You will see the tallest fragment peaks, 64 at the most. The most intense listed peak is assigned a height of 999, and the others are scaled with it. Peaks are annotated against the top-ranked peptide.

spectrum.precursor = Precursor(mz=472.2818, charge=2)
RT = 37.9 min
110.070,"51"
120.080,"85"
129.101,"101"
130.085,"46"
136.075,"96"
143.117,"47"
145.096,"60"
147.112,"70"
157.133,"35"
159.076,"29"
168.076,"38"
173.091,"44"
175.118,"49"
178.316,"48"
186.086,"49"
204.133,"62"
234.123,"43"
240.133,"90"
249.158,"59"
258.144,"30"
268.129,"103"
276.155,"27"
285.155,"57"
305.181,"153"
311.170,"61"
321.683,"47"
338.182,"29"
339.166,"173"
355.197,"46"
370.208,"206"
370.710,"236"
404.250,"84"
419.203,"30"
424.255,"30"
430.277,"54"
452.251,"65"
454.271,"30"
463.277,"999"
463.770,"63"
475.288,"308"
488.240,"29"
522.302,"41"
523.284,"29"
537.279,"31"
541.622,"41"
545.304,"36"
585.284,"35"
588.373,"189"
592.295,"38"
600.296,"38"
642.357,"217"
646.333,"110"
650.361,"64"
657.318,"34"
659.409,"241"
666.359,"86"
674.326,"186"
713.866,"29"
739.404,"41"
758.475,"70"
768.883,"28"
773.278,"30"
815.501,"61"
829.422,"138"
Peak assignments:
| m/z | ion |
|---|---|
| 147.112 | y(1) +K |
| 204.133 | y(2) +G |
| 305.181 | y(3) +T |
| 404.250 | y(4) +V |
| 475.288 | y(5) +A |
| 588.373 | y(6) +L |
| 659.409 | y(7) +A |
| 758.475 | y(8) +V |
| 815.501 | y(9) +G |
| 186.086 | b(2) +QG |
| 285.155 | b(3) +V |
| 129.101 | y(1)-H2O |
| 130.085 | y(1)-NH3 |
| 168.076 | b(2)-H2O |
| 268.129 | b(3)-NH3 |
| 338.182 | b(4)-H2O |
| 339.166 | b(4)-NH3 |
| 452.251 | b(5)-NH3 |
| 522.302 | b(6)-H2O |
| 523.284 | b(6)-NH3 |
| 463.277 | p-H2O^2+ |
| 463.770 | p-NH3^2+ |
| 159.076 | internal TG |
| 240.133 | internal VTG-H2O |
| 258.144 | internal VTG |
Likeliest peptide: QGVALAVTGK
Probability correct: 99%
Also possible: none
Chemical formula: C41H74N12O13 | Intensity explained: 55% | Cleavages seen: 9 of 9 | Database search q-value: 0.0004 | Order taken from the database: none

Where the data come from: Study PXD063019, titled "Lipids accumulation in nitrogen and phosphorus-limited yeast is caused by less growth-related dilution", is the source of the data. Species in the dataset: Yarrowia lipolytica and Rhodotorula toruloides. Sample conditions: strain: IFO0880; material: cells; method: label-free data-dependent acquisition, Orbitrap Fusion Lumos. Cleaved with trypsin. Peptides were fragmented with HCD.